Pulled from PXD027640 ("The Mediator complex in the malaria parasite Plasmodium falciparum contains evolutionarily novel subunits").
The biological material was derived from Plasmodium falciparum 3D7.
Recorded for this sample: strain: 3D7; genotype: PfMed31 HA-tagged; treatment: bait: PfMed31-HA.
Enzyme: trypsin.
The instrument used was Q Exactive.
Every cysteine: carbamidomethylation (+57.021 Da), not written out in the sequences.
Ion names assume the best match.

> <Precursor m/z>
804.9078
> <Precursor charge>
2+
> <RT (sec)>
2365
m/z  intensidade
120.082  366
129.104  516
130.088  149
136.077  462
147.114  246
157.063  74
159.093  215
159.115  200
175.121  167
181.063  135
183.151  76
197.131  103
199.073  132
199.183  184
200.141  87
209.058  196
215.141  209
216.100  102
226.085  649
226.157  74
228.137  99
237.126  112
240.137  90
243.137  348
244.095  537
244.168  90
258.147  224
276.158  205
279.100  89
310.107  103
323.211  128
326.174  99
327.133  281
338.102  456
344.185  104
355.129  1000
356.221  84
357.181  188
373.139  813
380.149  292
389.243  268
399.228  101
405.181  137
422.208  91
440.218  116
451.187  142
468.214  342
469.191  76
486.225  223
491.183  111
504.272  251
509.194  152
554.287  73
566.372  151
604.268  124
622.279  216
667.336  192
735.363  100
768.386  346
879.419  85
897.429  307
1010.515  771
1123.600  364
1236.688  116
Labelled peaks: {"129.104": "y1-H2O+", "130.088": "y1-NH3+", "136.077": "Y immonium", "147.114": "y1+", "215.141": "int. EL-CO", "216.100": "a2+", "226.085": "b2-H2O+", "243.137": "int. EL", "244.095": "b2+", "258.147": "y2-H2O+", "276.158": "y2+", "279.100": "int. YD", "326.174": "int. LET-H2O", "344.185": "int. LET", "355.129": "b3-H2O+", "356.221": "int. ELI", "357.181": "int. NEL", "373.139": "b3+", "380.149": "int. TYD", "389.243": "y3+", "440.218": "y7-H2O++", "468.214": "b4-H2O+", "486.225": "b4+", "504.272": "y4+", "509.194": "int. ETYD", "667.336": "y5+", "768.386": "y6+", "879.419": "y7-H2O+", "897.429": "y7+", "1010.515": "y8+", "1123.600": "y9+", "1236.688": "y10+"}
Top hit: ENELILETYDIEK - 0.90
Modifications: none
Molecular formula: C71H113N15O27
Theoretical neutral mass: 1607.7930 Da
Share of listed intensity explained: 68%
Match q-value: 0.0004
Taxon: Plasmodium falciparum
Precursor neutral mass: 1607.801 Da
Stretches of unproven order: E1-N2